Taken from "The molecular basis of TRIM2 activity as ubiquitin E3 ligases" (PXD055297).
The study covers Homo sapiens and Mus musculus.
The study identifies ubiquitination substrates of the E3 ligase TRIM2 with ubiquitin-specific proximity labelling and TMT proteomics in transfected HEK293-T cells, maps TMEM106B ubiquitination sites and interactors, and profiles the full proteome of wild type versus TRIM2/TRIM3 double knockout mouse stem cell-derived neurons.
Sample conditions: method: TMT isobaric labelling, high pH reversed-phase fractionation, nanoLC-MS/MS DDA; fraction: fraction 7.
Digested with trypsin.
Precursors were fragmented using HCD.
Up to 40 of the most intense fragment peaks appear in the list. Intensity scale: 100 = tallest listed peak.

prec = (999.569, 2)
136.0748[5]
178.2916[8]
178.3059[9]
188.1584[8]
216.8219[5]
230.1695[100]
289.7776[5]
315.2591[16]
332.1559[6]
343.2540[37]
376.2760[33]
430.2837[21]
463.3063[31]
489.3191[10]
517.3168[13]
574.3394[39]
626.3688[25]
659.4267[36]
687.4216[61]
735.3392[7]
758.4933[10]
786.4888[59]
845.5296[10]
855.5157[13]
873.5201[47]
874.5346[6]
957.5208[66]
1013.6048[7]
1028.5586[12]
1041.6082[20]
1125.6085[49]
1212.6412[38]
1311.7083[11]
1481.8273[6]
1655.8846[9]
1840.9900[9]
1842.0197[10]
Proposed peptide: (+229.16)-LSSGLVSPAPSFYSK(+229.16) (0.99)
Mods: a TMT 6/10/11-plex tag on the N-terminus and a TMT 6/10/11-plex tag on K15
Formula: C87[13C]8H150N18[15N]2O26
Calculated mass: 1997.1239 Da
Explained intensity: 91%
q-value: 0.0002
Measured neutral mass: 1997.123 Da
Order taken from the database: P10-F12
Explained peaks:
136.0748[5] "immonium Y"
178.2916[8] "unknown"
178.3059[9] "unknown"
188.1584[8] "unknown"
216.8219[5] "unknown"
230.1695[100] "cleaved tag"
289.7776[5] "unknown"
315.2591[16] "a1"
332.1559[6] "unknown"
343.2540[37] "b1"
376.2760[33] "y1"
430.2837[21] "b2"
463.3063[31] "y2"
489.3191[10] "a3"
517.3168[13] "b3"
574.3394[39] "b4"
626.3688[25] "y3"
659.4267[36] "a5"
687.4216[61] "b5"
735.3392[7] "unknown"
758.4933[10] "a6"
786.4888[59] "b6"
845.5296[10] "a7"
855.5157[13] "b7-H2O"
873.5201[47] "b7"
874.5346[6] "unknown"
957.5208[66] "y6"
1013.6048[7] "unknown"
1028.5586[12] "y7"
1041.6082[20] "b9"
1125.6085[49] "y8"
1212.6412[38] "y9"
1311.7083[11] "y10"
1481.8273[6] "y12"
1655.8846[9] "y14"
1840.9900[9] "unknown"
1842.0197[10] "unknown"